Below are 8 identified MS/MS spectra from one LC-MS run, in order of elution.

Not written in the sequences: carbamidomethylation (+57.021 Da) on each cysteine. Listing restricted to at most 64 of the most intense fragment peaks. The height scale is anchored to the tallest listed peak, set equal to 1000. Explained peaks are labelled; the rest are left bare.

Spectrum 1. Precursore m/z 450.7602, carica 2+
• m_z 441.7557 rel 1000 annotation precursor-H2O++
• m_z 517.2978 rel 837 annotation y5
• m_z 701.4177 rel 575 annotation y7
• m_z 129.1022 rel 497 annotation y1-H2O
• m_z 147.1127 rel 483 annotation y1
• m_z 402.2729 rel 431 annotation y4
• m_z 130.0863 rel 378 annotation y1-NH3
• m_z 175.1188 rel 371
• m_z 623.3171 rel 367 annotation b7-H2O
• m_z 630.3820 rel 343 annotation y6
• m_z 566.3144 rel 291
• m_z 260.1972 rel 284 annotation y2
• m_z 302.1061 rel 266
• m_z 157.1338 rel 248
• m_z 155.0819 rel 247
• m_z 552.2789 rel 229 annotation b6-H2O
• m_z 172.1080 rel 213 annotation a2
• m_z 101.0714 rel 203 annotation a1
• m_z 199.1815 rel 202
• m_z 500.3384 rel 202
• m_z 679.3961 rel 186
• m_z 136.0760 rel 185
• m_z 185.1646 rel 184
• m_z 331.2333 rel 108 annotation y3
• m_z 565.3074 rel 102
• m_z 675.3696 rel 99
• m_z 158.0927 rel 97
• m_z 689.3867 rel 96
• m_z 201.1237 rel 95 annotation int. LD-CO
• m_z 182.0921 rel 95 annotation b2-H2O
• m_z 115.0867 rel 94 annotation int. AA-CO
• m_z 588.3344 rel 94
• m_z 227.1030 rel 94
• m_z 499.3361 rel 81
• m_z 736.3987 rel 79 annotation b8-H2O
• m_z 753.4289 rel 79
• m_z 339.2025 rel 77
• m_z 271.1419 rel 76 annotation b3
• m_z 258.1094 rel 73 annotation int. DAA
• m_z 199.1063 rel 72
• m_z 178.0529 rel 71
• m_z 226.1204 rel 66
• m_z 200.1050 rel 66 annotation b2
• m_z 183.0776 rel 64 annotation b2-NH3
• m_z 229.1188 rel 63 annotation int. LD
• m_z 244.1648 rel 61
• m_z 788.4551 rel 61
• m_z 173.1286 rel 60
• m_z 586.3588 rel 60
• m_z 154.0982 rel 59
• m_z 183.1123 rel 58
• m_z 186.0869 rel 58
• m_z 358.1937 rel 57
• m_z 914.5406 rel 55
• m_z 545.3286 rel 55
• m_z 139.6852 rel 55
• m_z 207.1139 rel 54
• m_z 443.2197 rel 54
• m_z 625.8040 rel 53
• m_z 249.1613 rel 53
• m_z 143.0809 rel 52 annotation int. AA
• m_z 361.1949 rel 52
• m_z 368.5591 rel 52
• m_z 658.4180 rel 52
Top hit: QAALDAALK (0.99)
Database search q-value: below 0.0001
Species: Liquorilactobacillus hordei

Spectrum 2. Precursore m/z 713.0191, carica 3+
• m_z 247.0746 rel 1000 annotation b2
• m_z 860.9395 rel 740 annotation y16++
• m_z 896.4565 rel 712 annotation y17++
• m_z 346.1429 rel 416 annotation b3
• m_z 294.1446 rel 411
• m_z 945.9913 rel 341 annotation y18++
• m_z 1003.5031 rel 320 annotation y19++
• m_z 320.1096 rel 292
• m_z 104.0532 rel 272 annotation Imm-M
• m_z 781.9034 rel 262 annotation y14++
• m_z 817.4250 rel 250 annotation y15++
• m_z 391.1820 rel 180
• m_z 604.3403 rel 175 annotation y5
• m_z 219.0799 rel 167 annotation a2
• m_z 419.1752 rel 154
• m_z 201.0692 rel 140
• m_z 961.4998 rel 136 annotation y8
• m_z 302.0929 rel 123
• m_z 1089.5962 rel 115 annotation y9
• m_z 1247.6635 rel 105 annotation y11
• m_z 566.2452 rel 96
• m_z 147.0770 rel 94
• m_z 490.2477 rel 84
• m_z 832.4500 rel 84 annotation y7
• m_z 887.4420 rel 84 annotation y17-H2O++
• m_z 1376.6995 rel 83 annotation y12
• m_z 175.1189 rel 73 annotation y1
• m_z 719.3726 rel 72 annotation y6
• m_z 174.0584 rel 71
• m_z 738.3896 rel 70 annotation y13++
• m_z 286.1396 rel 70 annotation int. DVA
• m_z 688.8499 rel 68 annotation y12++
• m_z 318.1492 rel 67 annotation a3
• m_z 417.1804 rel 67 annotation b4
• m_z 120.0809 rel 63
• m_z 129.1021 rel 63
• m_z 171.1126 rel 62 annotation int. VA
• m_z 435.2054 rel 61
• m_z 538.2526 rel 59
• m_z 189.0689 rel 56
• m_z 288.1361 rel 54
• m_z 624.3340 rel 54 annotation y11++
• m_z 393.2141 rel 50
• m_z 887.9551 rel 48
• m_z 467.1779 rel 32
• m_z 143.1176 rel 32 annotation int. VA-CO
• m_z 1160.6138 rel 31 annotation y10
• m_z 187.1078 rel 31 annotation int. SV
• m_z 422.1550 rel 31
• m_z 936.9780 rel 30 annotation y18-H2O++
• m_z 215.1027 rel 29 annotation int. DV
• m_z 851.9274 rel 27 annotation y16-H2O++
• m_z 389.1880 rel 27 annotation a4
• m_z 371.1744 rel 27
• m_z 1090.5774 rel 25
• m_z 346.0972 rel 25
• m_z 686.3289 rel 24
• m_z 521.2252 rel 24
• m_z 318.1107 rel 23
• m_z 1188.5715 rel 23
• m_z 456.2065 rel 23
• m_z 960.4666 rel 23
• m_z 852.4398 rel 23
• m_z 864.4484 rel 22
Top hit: MDVASASVESAKELDSQTIR (0.99)
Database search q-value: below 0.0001
Species: Liquorilactobacillus hordei

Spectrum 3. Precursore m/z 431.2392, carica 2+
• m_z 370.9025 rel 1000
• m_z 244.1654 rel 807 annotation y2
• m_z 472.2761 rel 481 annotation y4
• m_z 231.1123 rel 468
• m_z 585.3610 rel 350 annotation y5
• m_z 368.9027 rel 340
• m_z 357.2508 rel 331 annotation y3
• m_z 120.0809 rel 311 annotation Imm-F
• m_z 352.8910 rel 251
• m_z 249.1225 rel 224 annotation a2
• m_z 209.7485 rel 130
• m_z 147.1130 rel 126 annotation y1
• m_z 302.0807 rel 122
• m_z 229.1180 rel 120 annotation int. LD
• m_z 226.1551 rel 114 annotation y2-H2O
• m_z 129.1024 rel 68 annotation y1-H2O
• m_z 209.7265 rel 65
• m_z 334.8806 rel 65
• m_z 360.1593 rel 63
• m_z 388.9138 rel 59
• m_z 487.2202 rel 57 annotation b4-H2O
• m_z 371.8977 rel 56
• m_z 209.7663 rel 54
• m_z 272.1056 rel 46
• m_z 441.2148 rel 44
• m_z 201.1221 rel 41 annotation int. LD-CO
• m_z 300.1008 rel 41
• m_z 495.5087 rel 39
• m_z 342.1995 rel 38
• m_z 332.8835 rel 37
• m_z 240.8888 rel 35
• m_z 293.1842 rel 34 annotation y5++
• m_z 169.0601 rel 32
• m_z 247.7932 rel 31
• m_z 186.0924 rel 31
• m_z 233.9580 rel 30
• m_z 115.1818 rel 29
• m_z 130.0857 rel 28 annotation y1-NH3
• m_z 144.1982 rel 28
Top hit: EFLDLPK (0.99)
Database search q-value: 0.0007
Species: Liquorilactobacillus hordei

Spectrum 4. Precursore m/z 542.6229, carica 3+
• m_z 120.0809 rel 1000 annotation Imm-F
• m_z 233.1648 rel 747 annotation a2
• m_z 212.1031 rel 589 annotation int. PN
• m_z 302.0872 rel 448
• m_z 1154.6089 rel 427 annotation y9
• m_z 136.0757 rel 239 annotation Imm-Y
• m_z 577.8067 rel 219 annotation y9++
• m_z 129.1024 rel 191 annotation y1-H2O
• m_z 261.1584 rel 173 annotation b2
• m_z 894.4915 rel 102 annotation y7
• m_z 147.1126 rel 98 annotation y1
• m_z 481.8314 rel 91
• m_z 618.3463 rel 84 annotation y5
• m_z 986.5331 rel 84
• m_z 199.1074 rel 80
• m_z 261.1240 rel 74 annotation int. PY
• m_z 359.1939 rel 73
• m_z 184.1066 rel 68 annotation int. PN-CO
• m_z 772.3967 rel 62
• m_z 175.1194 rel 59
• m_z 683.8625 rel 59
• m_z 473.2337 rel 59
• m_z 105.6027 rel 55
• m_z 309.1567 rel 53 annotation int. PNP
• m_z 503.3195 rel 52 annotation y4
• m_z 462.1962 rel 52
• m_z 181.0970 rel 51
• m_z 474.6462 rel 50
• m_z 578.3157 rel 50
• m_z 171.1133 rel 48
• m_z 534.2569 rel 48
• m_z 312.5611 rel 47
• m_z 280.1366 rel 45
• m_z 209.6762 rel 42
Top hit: FLPNPYYIDDLKK (0.99)
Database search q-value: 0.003
Species: Liquorilactobacillus hordei

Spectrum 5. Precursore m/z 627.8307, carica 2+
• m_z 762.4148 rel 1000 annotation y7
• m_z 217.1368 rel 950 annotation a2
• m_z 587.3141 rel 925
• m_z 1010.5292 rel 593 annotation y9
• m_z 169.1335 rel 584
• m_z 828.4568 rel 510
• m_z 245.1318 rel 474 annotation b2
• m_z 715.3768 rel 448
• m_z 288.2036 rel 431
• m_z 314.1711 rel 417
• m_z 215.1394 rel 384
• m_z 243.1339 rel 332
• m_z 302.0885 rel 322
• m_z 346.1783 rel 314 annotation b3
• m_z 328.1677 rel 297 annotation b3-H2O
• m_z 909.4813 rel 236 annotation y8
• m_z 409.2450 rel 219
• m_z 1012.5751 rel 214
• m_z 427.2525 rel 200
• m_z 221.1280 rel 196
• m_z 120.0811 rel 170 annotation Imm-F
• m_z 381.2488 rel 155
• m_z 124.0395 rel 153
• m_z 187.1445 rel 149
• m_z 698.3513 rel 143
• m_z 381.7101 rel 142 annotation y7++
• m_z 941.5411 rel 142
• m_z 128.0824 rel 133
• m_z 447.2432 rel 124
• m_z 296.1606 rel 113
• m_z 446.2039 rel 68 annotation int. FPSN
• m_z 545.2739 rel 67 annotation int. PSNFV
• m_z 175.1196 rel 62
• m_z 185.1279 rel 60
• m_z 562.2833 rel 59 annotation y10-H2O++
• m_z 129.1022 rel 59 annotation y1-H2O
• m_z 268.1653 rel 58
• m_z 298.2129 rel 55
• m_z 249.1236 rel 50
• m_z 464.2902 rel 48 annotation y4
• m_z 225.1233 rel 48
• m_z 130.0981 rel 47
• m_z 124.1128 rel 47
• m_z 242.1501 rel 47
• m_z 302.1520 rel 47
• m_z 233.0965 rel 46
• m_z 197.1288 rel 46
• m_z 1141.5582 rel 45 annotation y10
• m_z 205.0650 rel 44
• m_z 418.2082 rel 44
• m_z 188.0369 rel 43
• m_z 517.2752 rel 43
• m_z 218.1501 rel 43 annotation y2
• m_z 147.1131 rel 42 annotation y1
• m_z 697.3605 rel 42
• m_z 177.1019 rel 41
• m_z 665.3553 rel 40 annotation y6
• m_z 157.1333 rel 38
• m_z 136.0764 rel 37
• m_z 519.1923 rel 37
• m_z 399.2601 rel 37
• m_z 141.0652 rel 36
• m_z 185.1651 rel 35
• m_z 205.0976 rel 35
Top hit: IMTFPSNFVAK (0.99)
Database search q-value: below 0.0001
Species: Liquorilactobacillus hordei
Probably mixed in: ELALLQPSDIR [z=2] - 175.1196 = y1; 243.1339 = b2; 288.2036 = y2; 314.1711 = b3; 427.2525 = b4; 587.3141 = y5; 715.3768 = y6; 828.4568 = y7; 941.5411 = y8; 1012.5751 = y9

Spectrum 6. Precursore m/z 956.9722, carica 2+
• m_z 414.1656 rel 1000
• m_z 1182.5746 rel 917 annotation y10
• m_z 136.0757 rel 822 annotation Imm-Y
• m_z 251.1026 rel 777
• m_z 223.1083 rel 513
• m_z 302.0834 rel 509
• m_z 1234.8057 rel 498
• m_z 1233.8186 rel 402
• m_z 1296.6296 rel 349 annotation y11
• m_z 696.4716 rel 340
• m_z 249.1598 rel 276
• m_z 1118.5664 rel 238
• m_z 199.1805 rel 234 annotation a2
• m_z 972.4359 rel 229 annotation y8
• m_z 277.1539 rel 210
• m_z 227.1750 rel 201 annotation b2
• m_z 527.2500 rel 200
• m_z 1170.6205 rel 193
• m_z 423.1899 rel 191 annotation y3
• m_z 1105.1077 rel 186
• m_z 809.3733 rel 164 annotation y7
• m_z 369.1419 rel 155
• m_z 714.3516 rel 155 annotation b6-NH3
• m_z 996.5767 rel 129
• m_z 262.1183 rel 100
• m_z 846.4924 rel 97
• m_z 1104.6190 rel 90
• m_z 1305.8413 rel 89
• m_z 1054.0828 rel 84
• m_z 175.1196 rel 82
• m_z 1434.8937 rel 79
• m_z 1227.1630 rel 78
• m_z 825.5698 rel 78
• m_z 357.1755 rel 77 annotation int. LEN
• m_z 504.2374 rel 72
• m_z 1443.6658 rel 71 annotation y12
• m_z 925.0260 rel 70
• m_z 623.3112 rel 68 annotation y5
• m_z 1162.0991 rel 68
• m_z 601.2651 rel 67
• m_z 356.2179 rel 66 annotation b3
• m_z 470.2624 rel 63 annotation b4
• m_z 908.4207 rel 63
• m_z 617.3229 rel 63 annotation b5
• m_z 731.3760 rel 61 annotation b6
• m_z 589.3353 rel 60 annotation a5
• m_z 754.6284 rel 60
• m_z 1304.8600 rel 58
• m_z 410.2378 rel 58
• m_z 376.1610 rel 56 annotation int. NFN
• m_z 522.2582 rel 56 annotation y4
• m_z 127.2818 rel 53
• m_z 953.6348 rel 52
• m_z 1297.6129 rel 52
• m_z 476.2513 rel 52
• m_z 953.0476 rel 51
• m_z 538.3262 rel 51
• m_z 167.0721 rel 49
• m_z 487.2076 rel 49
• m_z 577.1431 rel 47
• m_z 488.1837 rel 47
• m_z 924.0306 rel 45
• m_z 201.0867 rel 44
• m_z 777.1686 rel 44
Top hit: ILENFNPIYDATVM(ox)EK (0.99)
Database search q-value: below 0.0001
Species: Liquorilactobacillus hordei

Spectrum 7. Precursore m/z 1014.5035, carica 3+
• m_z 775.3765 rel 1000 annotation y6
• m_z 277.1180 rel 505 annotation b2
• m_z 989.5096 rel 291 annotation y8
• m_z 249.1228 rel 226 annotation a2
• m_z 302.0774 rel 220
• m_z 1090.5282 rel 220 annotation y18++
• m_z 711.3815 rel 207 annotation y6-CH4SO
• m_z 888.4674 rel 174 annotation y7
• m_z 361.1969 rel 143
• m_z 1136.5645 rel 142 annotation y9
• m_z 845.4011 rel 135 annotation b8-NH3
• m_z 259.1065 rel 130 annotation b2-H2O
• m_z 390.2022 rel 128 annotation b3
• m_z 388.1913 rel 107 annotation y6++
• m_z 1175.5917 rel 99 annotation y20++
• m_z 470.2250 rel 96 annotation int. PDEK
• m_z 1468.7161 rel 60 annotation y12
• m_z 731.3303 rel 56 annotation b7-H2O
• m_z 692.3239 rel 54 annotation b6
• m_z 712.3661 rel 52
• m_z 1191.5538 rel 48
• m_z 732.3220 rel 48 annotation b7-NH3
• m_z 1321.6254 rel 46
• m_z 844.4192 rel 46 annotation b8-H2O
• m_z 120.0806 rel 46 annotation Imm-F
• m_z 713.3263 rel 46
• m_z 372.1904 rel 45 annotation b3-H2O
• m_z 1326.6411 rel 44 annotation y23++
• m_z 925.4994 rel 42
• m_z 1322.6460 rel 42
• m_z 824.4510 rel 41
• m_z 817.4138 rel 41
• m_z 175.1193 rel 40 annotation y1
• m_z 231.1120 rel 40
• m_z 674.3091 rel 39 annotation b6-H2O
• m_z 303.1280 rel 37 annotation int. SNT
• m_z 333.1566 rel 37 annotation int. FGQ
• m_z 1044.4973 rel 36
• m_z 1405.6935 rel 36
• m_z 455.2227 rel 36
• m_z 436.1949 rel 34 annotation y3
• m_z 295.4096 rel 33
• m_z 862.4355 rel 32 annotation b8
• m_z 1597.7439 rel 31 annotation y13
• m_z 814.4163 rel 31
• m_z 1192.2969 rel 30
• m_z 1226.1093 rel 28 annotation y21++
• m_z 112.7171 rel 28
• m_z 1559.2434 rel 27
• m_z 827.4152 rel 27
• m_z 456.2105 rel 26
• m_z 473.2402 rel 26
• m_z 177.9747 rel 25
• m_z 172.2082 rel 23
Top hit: EFISNTGLPDEKIEFGQFTLPELM(ox)NR (0.99)
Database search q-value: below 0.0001
Species: Liquorilactobacillus hordei

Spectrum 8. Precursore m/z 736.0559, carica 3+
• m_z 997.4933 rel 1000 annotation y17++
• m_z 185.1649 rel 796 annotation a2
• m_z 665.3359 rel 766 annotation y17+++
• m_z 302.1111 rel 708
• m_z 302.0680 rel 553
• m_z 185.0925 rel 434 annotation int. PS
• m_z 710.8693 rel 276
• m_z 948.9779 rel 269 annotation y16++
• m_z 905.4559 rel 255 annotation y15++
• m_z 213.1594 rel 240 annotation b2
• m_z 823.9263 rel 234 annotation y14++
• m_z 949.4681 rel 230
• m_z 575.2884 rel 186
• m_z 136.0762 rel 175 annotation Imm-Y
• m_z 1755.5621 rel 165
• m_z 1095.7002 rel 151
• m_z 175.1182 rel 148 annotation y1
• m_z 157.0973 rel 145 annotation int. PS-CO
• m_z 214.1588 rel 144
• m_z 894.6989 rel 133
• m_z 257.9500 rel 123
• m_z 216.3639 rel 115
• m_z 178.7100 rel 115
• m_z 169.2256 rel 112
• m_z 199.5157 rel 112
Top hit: LVPSYNIEDFVASLETPRR (0.90)
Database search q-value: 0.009
Species: Liquorilactobacillus hordei

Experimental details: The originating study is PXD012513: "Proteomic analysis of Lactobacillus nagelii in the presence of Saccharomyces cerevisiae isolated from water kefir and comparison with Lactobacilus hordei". Recorded for this sample: organism: Liquorilactobacillus hordei; strain: TMW 1.1822; material: whole culture cells; treatment: none (single culture); time: 10 hour; medium: water kefir medium. Digested with trypsin. Which instrument and fragmentation? Q Exactive HF and HCD.